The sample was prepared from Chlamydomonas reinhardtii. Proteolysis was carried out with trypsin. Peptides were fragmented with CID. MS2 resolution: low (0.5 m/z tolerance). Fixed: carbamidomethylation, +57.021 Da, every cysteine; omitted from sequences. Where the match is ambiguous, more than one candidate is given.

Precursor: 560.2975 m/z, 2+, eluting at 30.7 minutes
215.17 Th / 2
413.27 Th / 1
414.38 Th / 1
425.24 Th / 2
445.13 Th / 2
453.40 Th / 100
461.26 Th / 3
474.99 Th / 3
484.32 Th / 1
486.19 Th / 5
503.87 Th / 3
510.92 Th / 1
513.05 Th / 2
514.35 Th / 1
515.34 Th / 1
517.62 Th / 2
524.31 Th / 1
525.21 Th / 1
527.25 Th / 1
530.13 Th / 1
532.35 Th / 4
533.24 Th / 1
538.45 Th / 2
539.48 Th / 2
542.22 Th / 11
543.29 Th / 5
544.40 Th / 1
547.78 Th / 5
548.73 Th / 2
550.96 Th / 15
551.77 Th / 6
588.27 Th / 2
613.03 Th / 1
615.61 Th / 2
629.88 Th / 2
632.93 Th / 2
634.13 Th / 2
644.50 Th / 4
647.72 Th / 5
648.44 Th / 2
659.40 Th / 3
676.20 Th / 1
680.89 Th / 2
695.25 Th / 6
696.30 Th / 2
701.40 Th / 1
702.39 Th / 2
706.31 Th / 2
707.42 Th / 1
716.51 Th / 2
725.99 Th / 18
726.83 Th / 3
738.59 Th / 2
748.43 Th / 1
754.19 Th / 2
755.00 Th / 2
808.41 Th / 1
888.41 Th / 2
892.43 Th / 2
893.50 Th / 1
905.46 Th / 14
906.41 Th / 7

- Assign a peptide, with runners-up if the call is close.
  * ITPLYAPGCK	0.99

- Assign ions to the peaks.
  y4 at 461.26, y5 at 532.35, y6 at 695.25, y8 at 905.46, y8²⁺ at 453.40, y9²⁺ at 503.87, b5 at 588.27, b6 at 659.40, b7-H2O at 738.59, prec-H2O²⁺ at 550.96, y5 M+1 at 533.24, y6 M+1 at 696.30, y8 M+1 at 906.41

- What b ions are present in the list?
  b5 and b6.

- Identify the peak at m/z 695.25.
  For m/z 695.25, the assignment is y6: the last 6 residues (YAPGCK), charge 1+.